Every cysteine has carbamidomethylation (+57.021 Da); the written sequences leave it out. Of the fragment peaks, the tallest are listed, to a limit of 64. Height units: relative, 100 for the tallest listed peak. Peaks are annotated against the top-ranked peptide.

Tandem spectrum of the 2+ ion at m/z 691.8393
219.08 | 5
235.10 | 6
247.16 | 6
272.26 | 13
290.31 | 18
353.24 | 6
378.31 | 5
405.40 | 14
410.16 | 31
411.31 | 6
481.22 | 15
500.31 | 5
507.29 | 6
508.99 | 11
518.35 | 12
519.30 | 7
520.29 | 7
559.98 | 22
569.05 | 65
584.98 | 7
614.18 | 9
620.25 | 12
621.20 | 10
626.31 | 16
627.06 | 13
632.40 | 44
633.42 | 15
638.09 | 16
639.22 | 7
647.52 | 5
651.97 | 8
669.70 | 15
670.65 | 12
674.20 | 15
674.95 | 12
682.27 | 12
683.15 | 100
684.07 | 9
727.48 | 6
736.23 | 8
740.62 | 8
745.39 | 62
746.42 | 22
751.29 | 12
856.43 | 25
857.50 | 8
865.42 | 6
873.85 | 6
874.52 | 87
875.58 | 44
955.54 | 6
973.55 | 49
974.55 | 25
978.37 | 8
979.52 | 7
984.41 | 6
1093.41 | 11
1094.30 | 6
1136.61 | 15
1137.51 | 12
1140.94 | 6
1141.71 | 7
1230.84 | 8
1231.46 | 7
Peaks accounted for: 290.31 (y2 +HK[Label:13C(6)]); 405.40 (y3 +D); 518.35 (y4 +I); 632.40 (y5 +N); 745.39 (y6 +I); 874.52 (y7 +E); 973.55 (y8 +V); 1136.61 (y9 +Y); 569.05 (y9(2+)); 626.31 (y10(2+) +D); 247.16 (b2 +MD); 410.16 (b3 +Y); 751.29 (b6 +VEI); 865.42 (b7 +N); 978.37 (b8 +I); 1093.41 (b9 +D); 272.26 (y2-H2O); 500.31 (y4-H2O); 727.48 (y6-H2O); 856.43 (y7-H2O); 955.54 (y8-H2O); 559.98 (y9-H2O(2+)); 620.25 (b5-H2O); 219.08 (a2); 481.22 (a4); 683.15 (parent-H2O(2+)); 411.31 (b3 iso1); 633.42 (y5 iso1); 746.42 (y6 iso1); 875.58 (y7 iso1); 974.55 (y8 iso1); 1094.30 (b9 iso1); 1137.51 (y9 iso1)
Candidate peptides:
1) MDYVEINIDHK[Label:13C(6)]: 0.99
Modifications: a heavy SILAC label on K11 | Formula: C54[13C]6H93N15O20S | Calculated monoisotopic mass: 1381.6643 Da | Precursor mass error: -0.2 ppm | Share of listed intensity explained: 75% | Bond coverage: 9 of 10 | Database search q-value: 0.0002 | Protein match: Vigilin (Hdlbp, Q8VDJ3)

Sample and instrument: Organism(s): Mus musculus. Digest: trypsin. Instrument = LTQ Orbitrap. Low-resolution MS/MS; allow 0.5 m/z on fragment masses.